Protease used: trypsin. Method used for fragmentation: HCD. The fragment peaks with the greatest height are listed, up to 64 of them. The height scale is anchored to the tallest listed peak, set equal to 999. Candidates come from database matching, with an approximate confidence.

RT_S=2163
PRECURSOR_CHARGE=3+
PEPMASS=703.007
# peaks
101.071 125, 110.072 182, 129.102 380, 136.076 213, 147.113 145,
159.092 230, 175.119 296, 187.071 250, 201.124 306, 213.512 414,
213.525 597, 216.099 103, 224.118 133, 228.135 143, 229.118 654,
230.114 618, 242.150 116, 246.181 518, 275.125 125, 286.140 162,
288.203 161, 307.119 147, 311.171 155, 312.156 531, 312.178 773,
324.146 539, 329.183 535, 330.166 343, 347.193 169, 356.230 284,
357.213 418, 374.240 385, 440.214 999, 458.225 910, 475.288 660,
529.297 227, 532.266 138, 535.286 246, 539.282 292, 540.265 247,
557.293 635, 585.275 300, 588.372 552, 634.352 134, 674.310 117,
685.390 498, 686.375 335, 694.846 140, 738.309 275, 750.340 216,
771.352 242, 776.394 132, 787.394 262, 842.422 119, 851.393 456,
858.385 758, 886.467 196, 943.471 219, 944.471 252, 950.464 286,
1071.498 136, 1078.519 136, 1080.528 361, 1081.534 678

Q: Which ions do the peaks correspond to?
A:
m/z 175.119: y1 +R
m/z 312.178: y2 +H
m/z 585.275: y5 +SAD
m/z 771.352: y6 +W
m/z 858.385: y7 +S
m/z 1071.498: y9 +NV
m/z 187.071: b2 +GE
m/z 286.140: b3 +V
m/z 776.394: b7
m/z 101.071: immonium Q
m/z 110.072: immonium H
m/z 136.076: immonium Y
m/z 159.092: immonium W

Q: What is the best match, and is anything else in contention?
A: GEVYKAQIM[+15.9949]NVSWSADHR (high, 99%)

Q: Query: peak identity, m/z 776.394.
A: The signal at m/z 776.394 corresponds to b7, namely the first 7 residues (GEVYKAQ), charge 1+.

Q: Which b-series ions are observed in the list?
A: b2, b3 and b7.

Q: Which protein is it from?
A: Lipoamide acyltransferase component of branched-chain alpha-keto acid dehydrogenase complex, mitochondrial (DBT, P11182, Homo sapiens), residues 436 to 453.

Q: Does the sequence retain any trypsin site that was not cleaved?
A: After K5; 1 in total.